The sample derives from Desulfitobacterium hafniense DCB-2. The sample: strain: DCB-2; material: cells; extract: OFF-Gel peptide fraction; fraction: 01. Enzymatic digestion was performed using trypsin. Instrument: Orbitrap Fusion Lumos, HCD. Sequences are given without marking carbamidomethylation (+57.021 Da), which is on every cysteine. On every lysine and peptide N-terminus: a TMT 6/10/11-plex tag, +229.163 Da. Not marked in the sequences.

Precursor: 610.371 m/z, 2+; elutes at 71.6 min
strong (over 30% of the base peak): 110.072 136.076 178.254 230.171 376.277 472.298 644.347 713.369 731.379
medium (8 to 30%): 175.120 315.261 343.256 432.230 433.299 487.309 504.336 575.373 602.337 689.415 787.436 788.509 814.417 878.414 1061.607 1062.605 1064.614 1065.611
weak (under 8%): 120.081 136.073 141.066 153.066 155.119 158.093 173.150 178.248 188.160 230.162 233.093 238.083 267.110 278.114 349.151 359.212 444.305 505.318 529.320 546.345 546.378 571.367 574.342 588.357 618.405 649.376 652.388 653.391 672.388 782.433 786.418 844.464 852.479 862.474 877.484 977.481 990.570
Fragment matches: 230.171 -> intact tag, 376.277 -> y1, 432.230 -> b2, 487.309 -> y2-H2O, 505.318 -> y2, 574.342 -> a4, 602.337 -> b4, 618.405 -> y3, 788.509 -> y5, 844.464 -> b6
Best hit: SDGLIEK (60%) / something unlisted (40%)
Measured neutral mass: 1218.727 Da